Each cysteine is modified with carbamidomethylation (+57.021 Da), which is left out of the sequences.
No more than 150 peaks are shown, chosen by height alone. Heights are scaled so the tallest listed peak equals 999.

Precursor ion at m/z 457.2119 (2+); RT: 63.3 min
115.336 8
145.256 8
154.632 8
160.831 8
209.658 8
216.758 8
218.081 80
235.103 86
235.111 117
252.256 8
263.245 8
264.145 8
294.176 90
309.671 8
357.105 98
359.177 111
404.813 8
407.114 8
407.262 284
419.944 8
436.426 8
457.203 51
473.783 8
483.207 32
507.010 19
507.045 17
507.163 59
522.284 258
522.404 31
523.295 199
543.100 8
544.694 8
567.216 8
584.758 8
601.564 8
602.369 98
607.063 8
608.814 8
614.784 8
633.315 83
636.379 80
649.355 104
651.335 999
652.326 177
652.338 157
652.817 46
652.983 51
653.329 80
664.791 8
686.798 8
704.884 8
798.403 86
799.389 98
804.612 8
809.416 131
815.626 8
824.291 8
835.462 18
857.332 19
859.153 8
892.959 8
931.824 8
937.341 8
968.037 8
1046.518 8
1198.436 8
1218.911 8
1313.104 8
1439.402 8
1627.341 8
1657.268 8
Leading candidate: DFEDLFK
ID confidence: 99%
Chemical formula: C43H60N8O14
Error: -14.9 ppm
Intensity explained: 52%
Cleavages seen: 5 of 6
Precursor neutral mass: 912.409 Da
Ion assignments: 294.176 -> y2 | 407.262 -> y3 | 522.284 -> y4 | 651.335 -> y5 | 798.403 -> y6 | 507.163 -> b4 | 633.315 -> y5-18 | 235.111 -> a2 | 652.338 -> y5 iso1

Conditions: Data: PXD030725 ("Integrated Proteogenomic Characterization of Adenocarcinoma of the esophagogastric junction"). The material is from Homo sapiens. The sample: material: esophagogastric junction tissue. The protein sample was treated with trypsin for digestion. Data acquired on autoflex.